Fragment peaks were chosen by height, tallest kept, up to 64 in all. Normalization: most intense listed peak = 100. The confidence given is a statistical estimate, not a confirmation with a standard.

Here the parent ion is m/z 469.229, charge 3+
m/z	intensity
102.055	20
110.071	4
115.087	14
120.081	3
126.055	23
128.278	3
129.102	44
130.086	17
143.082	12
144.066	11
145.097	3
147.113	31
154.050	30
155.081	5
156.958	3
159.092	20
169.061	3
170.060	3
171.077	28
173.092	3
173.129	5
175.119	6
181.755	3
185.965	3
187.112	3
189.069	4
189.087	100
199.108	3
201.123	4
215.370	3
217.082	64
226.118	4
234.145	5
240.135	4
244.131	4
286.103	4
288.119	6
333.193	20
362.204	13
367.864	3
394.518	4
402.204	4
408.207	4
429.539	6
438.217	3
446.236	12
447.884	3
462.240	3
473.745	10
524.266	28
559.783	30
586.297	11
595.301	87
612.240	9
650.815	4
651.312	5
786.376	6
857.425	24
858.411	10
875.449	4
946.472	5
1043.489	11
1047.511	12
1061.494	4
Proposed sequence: SEAATAQREEWK
Reliability: 0.99
PTMs: none | Molecular formula: C59H92N18O22 | Bonds covered: 9 of 11 | Taxon: Homo sapiens | Neutral mass: 1404.665 Da | Order taken from the database: S1-E2, Q7-R8
Annotation:
* 189.087 = a2
* 595.301 = y10(2+)
* 217.082 = b2
* 129.102 = y1-18
* 147.113 = y1
* 559.783 = y9(2+)
* 524.266 = y8(2+)
* 857.425 = y6-18
* 333.193 = y2
* 159.092 = imm W
* 102.055 = imm E
* 130.086 = y1-17
* 115.087 = internal-AA-28
* 1047.511 = y8
* 143.082 = internal-AA
* 586.297 = y10-18(2+)
* 858.411 = y6-17
* 473.745 = y7(2+)
* 288.119 = b3
* 651.312 = y11-17(2+)
* 155.081 = internal-AT-18
* 946.472 = y7
* 244.131 = internal-AAT
* 408.207 = b8(2+)
* 226.118 = internal-AAT-18
* 650.815 = y11-18(2+)
* 875.449 = y6
* 462.240 = y3
* 145.097 = internal-AT-28
* 438.217 = y6(2+)
* 173.092 = internal-AT

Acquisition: Species: Homo sapiens. Deep proteome profiling of two hepatocellular carcinoma cell lines, Hep3B and MHCC97H, for the Chinese Human Proteome Project covering chromosomes 1, 8 and 20. Each cell line lysate was digested and separated into 24 fractions, and each was analysed in two technical replicates. The sample: run type: fraction series; strain: Hep3B; material: cells; health: hepatocellular carcinoma; method: Q Exactive, data-dependent LC-MS/MS; fraction: fraction 15. The method of fragmentation was HCD.